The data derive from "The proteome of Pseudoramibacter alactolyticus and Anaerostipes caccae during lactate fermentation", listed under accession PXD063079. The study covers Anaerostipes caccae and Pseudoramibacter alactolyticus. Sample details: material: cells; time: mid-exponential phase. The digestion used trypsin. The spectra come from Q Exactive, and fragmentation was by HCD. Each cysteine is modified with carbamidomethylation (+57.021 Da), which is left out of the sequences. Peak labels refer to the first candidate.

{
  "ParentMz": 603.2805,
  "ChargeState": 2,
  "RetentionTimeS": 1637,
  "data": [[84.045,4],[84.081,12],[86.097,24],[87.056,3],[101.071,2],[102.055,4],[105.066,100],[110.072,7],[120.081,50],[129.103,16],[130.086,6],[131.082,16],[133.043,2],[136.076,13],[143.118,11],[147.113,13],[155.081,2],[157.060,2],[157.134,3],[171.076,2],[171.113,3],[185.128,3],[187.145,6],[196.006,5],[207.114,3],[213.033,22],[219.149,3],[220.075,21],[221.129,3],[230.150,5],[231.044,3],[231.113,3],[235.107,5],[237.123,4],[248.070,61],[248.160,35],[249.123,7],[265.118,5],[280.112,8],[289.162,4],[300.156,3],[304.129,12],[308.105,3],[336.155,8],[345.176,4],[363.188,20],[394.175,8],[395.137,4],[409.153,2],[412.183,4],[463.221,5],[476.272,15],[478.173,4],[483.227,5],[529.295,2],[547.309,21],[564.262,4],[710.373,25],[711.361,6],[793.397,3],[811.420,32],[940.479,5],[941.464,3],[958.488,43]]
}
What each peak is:
m/z 147.113: y1 +K
m/z 248.160: y2 +T
m/z 363.188: y3 +D
m/z 476.272: y4 +L
m/z 547.309: y5 +A
m/z 710.373: y6 +Y
m/z 811.420: y7 +T
m/z 958.488: y8 +F
m/z 248.070: b2 +SC
m/z 395.137: b3 +F
m/z 129.103: y1-18
m/z 130.086: y1-17
m/z 230.150: y2-18
m/z 345.176: y3-18
m/z 529.295: y5-18
m/z 940.479: y8-18
m/z 941.464: y8-17
m/z 478.173: b4-18
m/z 220.075: a2
m/z 157.134: int(AL-28)
m/z 185.128: int(AL)
m/z 207.114: int(YA-28)
m/z 221.129: int(FT-28)
m/z 231.113: int(FT-18)
m/z 235.107: int(YA)
m/z 237.123: int(TY-28)
m/z 249.123: int(FT)
m/z 265.118: int(TY)
m/z 280.112: int(CF-28)
m/z 300.156: int(ALD)
m/z 308.105: int(CF)
m/z 336.155: int(TYA)
m/z 409.153: int(CFT)
m/z 463.221: int(YALD)
m/z 483.227: int(FTYA)
m/z 84.081: immonium K-17
m/z 86.097: immonium L/I
m/z 120.081: immonium F
m/z 133.043: immonium C(cam)
m/z 136.076: immonium Y
Sequence: SCFTYALDTK
Confidence in the match: 0.99
Modifications: only the fixed ones; Formula: C53H80N12O18S; Precursor mass error: +2.5 ppm; Share of listed intensity explained: 68%; Cleavages seen: 8 of 9; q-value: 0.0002; Protein match: Isocitrate dehydrogenase [NADP] (ANACAC_00151, B0M9I3); Species: Anaerostipes caccae